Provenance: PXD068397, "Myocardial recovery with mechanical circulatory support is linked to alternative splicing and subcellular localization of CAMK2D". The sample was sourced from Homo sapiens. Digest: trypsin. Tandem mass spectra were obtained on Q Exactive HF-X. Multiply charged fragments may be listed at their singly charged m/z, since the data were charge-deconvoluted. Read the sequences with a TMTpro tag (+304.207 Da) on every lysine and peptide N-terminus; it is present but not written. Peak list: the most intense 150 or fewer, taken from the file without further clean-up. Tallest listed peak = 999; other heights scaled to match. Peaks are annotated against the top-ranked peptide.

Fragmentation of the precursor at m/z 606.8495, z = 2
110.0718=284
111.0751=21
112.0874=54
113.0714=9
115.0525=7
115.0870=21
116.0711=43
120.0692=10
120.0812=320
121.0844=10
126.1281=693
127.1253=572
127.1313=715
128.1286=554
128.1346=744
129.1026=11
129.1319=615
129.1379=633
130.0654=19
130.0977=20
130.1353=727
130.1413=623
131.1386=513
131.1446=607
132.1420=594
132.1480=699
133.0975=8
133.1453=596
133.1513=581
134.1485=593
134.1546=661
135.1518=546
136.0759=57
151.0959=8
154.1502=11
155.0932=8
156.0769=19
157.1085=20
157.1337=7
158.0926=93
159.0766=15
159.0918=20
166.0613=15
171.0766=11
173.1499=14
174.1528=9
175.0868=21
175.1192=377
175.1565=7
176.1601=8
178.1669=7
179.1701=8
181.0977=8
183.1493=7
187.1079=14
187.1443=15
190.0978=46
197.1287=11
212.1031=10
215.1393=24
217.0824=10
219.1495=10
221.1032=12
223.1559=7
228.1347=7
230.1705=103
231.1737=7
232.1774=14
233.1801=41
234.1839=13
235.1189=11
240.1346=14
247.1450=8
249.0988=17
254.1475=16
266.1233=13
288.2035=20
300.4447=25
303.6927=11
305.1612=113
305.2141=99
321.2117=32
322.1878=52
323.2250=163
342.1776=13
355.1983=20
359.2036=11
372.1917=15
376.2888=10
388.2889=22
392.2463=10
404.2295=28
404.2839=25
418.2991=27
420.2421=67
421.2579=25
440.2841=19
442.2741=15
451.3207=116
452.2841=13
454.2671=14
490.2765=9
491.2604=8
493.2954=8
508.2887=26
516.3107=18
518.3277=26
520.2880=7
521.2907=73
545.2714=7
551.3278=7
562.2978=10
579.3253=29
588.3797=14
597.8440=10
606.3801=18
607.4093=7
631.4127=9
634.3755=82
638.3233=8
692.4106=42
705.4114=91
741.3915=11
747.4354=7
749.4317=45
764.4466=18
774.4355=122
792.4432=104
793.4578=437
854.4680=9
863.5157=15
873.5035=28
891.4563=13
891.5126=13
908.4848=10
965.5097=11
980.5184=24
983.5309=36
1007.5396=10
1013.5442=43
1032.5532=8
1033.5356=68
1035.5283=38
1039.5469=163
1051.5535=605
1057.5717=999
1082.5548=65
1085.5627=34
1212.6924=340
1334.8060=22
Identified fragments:
y1 175.1192
y2 322.1878
y3 421.2579
y4 508.2887
y5 579.3253
y6 692.4106
y7 793.4578
b1 420.2421
b2 521.2907
b3 634.3755
b4 705.4114
b5 792.4432
b6 891.5126
y1-18 157.1085
y1-17 158.0926
y2-17 305.1612
y3-17 404.2295
y4-18 490.2765
y4-17 491.2604
y5-17 562.2978
b5-18 774.4355
b6-18 873.5035
a1 392.2463
a2 493.2954
a5 764.4466
a6 863.5157
prec-18^2+ 597.8440
prec 1212.6924
immonium R-17 112.0874
immonium F 120.0812
tag ion 305.2141
tag reporter 126.1281
tag reporter 127.1253
tag reporter 127.1313
tag reporter 128.1286
tag reporter 128.1346
tag reporter 129.1319
tag reporter 129.1379
tag reporter 130.1353
tag reporter 130.1413
tag reporter 131.1386
tag reporter 131.1446
tag reporter 132.1420
tag reporter 132.1480
tag reporter 133.1453
tag reporter 133.1513
tag reporter 134.1485
tag reporter 134.1546
tag reporter 135.1518
immonium F 13C 121.0844
Interpretation: DTLASVFR
Probability: 99%
Intensity explained: 78%
Species: Homo sapiens
Order not shown by the fragments: none